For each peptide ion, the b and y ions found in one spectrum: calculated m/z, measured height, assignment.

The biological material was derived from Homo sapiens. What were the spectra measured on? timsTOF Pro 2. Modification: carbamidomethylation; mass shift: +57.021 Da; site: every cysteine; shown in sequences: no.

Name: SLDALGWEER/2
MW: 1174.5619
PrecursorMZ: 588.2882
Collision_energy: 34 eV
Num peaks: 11
304.162 39 y2
316.150 41 b3
387.187 51 b4
433.204 53 y3
619.283 36 y4
676.305 100 y5
743.372 52 b7
789.389 47 y6
860.426 43 y7
872.415 40 b8
975.453 89 y8

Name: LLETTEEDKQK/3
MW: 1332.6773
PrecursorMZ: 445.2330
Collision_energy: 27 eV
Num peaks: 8
489.741 100 y8^2+
518.293 65 y4
610.804 84 y10^2+
647.336 38 y5
776.378 66 y6
877.426 72 y7
978.474 36 y8
1107.516 98 y9

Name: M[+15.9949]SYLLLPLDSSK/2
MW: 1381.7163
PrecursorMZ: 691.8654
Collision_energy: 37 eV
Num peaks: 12
321.177 36 y3
398.138 76 b3
436.204 100 y4
511.222 69 b4
624.306 23 b5
646.341 59 y6
737.390 81 b6
759.425 59 y7
872.509 64 y8
985.593 87 y9
1148.656 47 y10
1235.688 40 y11

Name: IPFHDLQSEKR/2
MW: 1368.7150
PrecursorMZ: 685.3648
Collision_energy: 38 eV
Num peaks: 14
303.214 66 y2
358.213 24 b3
432.257 84 y3
495.271 84 b4
519.289 36 y4
610.298 59 b5
647.347 45 y5
760.431 100 y6
875.458 86 y7
938.473 44 b8
1012.517 41 y8
1067.516 63 b9
1159.585 36 y9
1195.611 60 b10

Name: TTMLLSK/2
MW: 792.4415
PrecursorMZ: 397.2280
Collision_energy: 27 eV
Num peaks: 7
234.145 89 y2
347.229 100 y3
447.227 58 b4
460.313 57 y4
591.353 81 y5
647.343 56 b6
692.401 92 y6

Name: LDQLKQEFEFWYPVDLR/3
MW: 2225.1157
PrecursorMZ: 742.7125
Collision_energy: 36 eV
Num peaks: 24
229.118 100 b2
288.203 59 y2
300.179 23 y5^2+
357.177 46 b3
381.711 68 y6^2+
403.230 55 y3
470.261 13 b4
502.298 43 y4
548.285 43 y8^2+
566.288 94 b9^2+
598.356 54 b5
599.351 98 y5
762.414 39 y6
814.393 68 b12^2+
814.891 59 y12^2+
855.457 47 b7
878.938 37 y13^2+
935.480 38 y14^2+
948.494 39 y7
1002.525 6 b8
1095.562 20 y8
1131.568 29 b9
1278.636 34 b10
1628.774 16 y12

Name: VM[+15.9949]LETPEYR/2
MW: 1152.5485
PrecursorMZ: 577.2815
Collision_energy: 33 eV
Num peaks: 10
247.111 59 b2
338.182 42 y2
360.195 76 b3
489.238 67 b4
564.278 76 y4
590.285 54 b5
665.325 36 y5
794.368 19 y6
907.452 100 y7
1054.487 41 y8

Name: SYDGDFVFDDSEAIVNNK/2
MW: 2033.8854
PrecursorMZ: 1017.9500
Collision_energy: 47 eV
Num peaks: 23
261.156 39 y2
366.130 30 b3
375.199 18 y3
423.151 32 b4
474.267 62 y4
538.178 66 b5
587.351 47 y5
658.388 28 y6
685.246 100 b6
784.315 70 b7
787.431 38 y7
874.463 82 y8
931.383 6 b8
989.490 43 y9
1104.517 19 y10
1161.437 15 b10
1248.469 27 b11
1251.585 36 y11
1350.654 14 y12
1497.722 11 y13
1561.633 14 b14
1660.701 19 b15
1669.770 32 y15

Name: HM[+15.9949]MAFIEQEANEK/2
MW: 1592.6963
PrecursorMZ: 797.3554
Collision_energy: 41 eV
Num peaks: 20
276.155 62 y2
285.102 100 b2
390.198 68 y3
416.142 42 b3
461.235 63 y4
487.179 42 b4
590.278 59 y5
634.248 75 b5
718.337 51 y6
747.332 45 b6
847.379 25 y7
876.374 25 b7
960.463 42 y8
1004.433 33 b8
1107.532 15 y9
1133.475 63 b9
1178.569 47 y10
1204.513 51 b10
1309.609 38 y11
1456.645 46 y12

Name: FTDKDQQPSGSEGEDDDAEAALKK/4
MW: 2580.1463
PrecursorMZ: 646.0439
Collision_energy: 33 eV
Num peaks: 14
459.329 75 y4
530.366 73 y5
607.272 52 b5
631.299 84 y12^2+
659.409 98 y6
730.446 31 y7
735.331 100 b6
811.363 33 y16^2+
845.473 75 y8
859.889 71 y17^2+
863.389 53 b7
960.500 48 y9
1075.527 55 y10
1261.591 70 y12

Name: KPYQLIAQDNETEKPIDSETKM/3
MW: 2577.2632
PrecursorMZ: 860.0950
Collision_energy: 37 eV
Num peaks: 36
226.155 100 b2
278.153 37 y2
379.201 30 y3
389.218 28 b3
460.723 48 y8^2+
517.277 40 b4
524.771 45 y9^2+
529.287 73 b9^2+
586.309 24 b10^2+
595.276 41 y5
630.361 23 b5
639.816 27 y11^2+
650.830 31 b11^2+
710.303 36 y6
743.445 21 b6
761.359 29 y13^2+
765.875 52 b13^2+
814.482 32 b7
823.387 65 y7
829.923 40 b14^2+
920.439 20 y8
942.541 29 b8
974.962 23 y17^2+
992.505 33 b17^2+
1048.534 25 y9
1057.568 51 b9
1095.533 28 y19^2+
1100.542 39 b19^2+
1151.066 38 b20^2+
1171.611 25 b10
1177.065 30 y20^2+
1177.577 6 y10
1215.113 53 b21^2+
1225.591 26 y21^2+
1407.667 5 y12
1521.710 34 y13

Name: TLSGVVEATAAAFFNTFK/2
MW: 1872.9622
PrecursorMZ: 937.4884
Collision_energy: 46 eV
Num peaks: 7
294.181 52 y2
395.229 90 y3
509.272 59 y4
858.457 79 b9
929.494 100 b10
1000.531 10 b11
1479.748 67 b15

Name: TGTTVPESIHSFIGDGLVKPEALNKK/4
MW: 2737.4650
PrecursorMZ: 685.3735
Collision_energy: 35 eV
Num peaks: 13
260.124 48 b3
464.285 100 y8^2+
598.872 56 y11^2+
686.336 67 b7
773.368 18 b8
799.467 55 y7
858.488 62 y16^2+
927.018 58 y17^2+
927.562 46 y8
983.560 69 y18^2+
1026.631 44 y9
1140.123 45 y21^2+
1189.658 29 y22^2+

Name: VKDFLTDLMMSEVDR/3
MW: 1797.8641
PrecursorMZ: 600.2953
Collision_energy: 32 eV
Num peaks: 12
389.214 48 y3
490.266 30 b4
518.257 44 y4
603.350 18 b5
605.289 100 y5
736.329 56 y6
819.425 35 b7
867.370 47 y7
932.509 34 b8
980.454 37 y8
1063.549 46 b9
1194.590 27 b10